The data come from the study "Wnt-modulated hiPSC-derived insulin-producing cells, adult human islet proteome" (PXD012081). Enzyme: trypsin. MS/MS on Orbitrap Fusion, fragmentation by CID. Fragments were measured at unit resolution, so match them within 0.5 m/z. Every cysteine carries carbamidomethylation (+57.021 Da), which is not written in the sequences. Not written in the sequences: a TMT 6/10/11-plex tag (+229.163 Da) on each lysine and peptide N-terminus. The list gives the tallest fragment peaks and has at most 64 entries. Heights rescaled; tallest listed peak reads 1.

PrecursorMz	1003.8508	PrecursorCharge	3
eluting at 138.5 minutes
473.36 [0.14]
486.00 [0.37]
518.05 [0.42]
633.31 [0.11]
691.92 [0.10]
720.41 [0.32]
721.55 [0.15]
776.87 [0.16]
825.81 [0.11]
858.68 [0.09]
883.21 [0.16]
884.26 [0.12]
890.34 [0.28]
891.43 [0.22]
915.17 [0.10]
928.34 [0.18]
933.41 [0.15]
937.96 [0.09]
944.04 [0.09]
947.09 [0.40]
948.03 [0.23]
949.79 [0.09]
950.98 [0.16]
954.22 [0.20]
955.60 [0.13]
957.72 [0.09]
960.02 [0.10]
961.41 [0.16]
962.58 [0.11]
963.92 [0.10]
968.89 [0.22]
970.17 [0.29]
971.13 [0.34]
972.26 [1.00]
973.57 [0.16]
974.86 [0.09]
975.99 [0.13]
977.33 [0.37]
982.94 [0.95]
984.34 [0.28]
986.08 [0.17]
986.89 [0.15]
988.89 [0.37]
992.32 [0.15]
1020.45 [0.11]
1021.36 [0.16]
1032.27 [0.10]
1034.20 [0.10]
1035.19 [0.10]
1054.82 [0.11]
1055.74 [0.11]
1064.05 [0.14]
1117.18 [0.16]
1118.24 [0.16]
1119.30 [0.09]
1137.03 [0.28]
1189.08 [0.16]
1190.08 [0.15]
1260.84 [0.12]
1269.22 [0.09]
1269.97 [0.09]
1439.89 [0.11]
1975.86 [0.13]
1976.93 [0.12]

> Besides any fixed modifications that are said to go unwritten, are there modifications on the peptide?
Yes, the following: oxidation on M1.

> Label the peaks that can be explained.
y6 2+	486.00
b5 2+	518.05
y3	633.31
y4	720.41
y4 M+1	721.55
b10 2+	825.81
y5	883.21
b11 2+	890.34
b12-H2O 2+	937.96
b12 2+	947.09
y6	970.17
y14 2+	988.89
b13 2+	1020.45
b5	1034.20
b14-H2O 2+	1054.82
b14 2+	1064.05
y7	1117.18
b16 2+	1189.08
b17 2+	1269.22
y14	1975.86
y14 M+1	1976.93

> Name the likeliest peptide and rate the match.
#1 M(ox)QKGDPQVYEELFSYSCPK	99%